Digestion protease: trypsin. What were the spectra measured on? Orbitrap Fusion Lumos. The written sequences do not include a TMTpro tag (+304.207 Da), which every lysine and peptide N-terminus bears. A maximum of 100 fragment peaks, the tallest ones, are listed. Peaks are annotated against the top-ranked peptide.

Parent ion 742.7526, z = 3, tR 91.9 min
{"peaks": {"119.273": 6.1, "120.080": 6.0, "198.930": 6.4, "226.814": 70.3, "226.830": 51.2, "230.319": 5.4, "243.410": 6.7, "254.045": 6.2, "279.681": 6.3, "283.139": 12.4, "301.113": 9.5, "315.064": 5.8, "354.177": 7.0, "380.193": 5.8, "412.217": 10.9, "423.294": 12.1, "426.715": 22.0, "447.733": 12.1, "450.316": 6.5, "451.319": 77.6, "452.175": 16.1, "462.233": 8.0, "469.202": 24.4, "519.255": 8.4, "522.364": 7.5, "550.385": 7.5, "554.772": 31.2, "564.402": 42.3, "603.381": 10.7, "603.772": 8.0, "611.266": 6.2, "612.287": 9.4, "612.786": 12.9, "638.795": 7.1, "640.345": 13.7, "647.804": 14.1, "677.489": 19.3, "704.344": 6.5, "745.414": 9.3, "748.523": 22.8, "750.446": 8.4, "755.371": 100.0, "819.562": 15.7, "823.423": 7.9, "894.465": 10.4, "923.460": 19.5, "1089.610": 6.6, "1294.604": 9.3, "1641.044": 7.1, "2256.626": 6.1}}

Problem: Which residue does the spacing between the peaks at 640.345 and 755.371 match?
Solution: A difference of 115.026 is observed; it matches aspartate (D), residue mass 115.027.

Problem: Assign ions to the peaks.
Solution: y1 = 451.319, y2 = 564.402, y3 = 677.489, y4 = 748.523, y5 = 819.562, b3 = 640.345, b4 = 755.371, b6 = 923.460, b10 = 1294.604, internal-PAN = 283.139, internal-NAD = 301.113, internal-PANA = 354.177, internal-PANAD = 469.202, imm(F) = 120.080

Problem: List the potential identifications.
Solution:
- MGFDPANADALAALLK: almost certain

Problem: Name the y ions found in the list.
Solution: y1, y2, y3, y4 and y5.

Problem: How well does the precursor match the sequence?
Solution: The calculated value is m/z 742.7531, and the resulting error is -0.7 ppm.

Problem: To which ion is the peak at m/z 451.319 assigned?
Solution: Assignment for m/z 451.319: y1, i.e. the last residue (K), charge 1+.

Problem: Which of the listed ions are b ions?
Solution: b3, b4, b6 and b10.